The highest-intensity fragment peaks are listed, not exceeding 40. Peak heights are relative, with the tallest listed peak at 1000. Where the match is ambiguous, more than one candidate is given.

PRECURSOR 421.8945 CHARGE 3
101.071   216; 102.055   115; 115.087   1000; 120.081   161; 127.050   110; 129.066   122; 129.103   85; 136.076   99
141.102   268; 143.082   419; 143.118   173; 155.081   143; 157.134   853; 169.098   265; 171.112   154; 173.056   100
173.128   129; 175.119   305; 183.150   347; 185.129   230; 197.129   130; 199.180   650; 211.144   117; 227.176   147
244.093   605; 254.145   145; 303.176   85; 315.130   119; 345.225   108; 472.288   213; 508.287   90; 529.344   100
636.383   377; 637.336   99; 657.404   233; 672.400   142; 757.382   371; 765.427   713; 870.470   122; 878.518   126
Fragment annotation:
636.383	y5
765.427	y6 +E
878.518	y7 +I
143.082	b2 +AA
315.130	b4 +GD
129.103	y1-18
115.087	a2
244.093	internal AGD
102.055	imm(E)
136.076	imm(Y)
Assignment: AAGDAIEGYIRK
Confidence: 0.90
Other candidates: none close
Calculated monoisotopic mass: 1262.6619 Da
Intensity explained: 37%
Backbone bonds with an ion: 5 of 11
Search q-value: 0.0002
From protein: Potassium binding protein Kbp (lysM, Q0KCT9)
Organism: Cupriavidus necator
Neutral mass: 1262.662 Da

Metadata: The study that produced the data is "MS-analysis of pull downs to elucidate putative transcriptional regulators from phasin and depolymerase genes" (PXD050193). The biological source of the sample is Cupriavidus necator H16. Experimental condition: strain: Re2058/pCB113 (derived from H16); material: promoter pull-down eluate from crude protein extract; medium: mineral salts medium with canola oil and urea; treatment: promoter DNA pull-down. Digestion protease: trypsin. Acquired on Q Exactive HF. Where isotope peaks gave a fragment's charge, it was converted to its singly charged m/z.